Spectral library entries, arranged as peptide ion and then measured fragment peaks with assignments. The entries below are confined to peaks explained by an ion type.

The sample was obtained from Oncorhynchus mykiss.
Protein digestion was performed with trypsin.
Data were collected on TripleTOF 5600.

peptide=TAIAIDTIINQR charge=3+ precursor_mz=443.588
- 286.154;0.073 y2-NH3
- 303.174;0.072 y2
- 330.165;0.073 int. IDT
- 357.212;0.120 b4
- 417.220;0.557 y3
- 470.301;0.072 b5
- 512.295;0.091 y4-H2O
- 530.304;1.000 y4
- 643.391;0.274 y5
- 744.448;0.072 y6
- 841.466;0.092 y7-H2O
- 859.472;0.162 y7
Conf.: high

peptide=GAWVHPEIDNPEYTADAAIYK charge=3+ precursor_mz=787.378
- 227.104;0.243 int. PE
- 235.117;0.067 int. HP
- 258.108;0.102 int. ADA
- 310.178;0.253 y2
- 315.145;0.131 b3
- 329.145;0.068 int. ADAA
- 341.146;0.040 int. NPE
- 371.193;0.033 int. DAAI
- 390.162;0.036 int. PEY
- 414.216;0.076 b4
- 423.259;0.089 y3
- 494.298;0.112 y4
- 523.275;0.177 a5
- 551.271;0.325 b5
- 565.326;0.121 y5
- 569.256;0.103 int. PEIDN
- 621.305;0.121 y11²⁺
- 680.359;0.132 y6
- 751.394;0.428 y7
- 777.361;0.059 b7
- 852.442;0.698 y8
- 890.463;0.142 b8
- 997.484;0.040 y9-H2O
- 1005.476;0.281 b9
- 1015.506;0.855 y9
- 1102.490;0.117 b10-NH3
- 1119.520;1.000 b10
- 1126.539;0.072 y10-H2O
- 1144.541;0.172 y10
- 1223.588;0.055 y11-H2O
- 1241.617;0.108 y11
- 1328.585;0.049 b12-NH3
- 1345.618;0.237 b12
Conf.: high

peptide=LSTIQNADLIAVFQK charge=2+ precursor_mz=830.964
- 201.126;0.712 b2
- 284.164;0.497 b3-H2O
- 422.243;0.503 y3
- 592.348;1.000 y5
- 705.430;0.497 y6
- 933.546;0.665 y8
- 1004.572;0.379 y9
- 1118.638;0.889 y10
- 1229.640;0.255 y11-NH3
- 1246.661;0.373 y11
- 1359.771;0.256 y12
Conf.: high